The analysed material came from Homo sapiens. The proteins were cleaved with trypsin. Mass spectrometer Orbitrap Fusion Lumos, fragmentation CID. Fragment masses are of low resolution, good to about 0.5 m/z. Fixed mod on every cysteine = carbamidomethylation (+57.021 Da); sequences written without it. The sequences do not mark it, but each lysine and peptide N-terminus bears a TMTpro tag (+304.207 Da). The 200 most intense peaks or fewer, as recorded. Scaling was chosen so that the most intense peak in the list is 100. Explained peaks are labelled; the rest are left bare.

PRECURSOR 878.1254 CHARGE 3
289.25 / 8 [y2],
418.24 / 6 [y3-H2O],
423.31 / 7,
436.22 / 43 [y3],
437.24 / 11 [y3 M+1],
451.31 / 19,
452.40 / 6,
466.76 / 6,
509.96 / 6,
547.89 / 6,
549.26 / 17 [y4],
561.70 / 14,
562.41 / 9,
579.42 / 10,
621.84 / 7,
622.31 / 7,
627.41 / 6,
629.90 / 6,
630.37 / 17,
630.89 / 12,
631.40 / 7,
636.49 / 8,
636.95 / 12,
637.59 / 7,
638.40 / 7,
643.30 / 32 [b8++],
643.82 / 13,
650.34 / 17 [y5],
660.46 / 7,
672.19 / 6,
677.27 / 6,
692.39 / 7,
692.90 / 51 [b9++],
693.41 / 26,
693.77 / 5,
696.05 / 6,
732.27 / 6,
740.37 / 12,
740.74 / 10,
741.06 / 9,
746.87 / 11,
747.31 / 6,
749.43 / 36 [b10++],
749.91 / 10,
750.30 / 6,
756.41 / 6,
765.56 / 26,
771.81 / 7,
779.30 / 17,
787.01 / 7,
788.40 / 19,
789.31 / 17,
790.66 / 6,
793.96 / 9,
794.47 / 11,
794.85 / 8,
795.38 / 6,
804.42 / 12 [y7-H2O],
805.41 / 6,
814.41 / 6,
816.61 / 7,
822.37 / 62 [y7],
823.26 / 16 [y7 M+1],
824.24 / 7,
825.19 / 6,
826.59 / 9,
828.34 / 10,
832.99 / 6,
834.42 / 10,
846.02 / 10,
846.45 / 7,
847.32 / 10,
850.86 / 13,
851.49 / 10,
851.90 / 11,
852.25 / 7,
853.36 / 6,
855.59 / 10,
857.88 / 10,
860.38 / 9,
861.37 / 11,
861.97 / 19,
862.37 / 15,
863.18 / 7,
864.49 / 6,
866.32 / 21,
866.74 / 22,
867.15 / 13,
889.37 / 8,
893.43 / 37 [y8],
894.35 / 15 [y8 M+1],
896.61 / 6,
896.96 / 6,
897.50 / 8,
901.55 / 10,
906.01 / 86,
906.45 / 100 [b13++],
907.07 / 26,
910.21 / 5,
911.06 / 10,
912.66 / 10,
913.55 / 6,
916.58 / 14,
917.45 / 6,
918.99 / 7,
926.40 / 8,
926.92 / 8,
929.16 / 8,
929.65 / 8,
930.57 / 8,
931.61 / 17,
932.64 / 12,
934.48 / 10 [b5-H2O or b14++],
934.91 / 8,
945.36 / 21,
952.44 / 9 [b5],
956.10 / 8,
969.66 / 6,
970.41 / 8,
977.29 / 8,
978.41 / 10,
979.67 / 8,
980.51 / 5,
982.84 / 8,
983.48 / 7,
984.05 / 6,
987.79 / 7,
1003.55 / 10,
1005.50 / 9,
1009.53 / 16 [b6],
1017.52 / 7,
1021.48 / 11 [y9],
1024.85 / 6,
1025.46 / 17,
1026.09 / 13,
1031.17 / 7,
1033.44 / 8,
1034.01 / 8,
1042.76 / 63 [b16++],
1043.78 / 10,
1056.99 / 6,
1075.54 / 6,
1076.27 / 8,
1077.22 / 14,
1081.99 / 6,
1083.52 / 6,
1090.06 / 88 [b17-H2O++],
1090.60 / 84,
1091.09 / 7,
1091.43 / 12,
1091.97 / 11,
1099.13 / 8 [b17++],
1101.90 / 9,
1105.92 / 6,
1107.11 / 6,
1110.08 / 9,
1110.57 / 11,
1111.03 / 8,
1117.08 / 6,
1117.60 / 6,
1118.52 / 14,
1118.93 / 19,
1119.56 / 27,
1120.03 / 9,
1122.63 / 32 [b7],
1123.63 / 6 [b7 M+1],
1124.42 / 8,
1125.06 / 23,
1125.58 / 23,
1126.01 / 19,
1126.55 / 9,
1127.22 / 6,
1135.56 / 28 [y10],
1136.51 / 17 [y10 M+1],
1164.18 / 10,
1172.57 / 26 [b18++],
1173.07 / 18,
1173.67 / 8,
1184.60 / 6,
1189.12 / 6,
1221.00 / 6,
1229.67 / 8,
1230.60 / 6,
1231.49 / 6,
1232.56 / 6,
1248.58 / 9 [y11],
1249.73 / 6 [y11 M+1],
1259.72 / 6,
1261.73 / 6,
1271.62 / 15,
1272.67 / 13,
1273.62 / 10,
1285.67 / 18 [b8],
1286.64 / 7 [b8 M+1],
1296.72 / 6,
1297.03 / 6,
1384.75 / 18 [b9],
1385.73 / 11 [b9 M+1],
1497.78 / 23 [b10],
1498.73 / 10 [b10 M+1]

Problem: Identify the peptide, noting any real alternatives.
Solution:
  QQLDYGIYVINQAGDTIFNR, 99%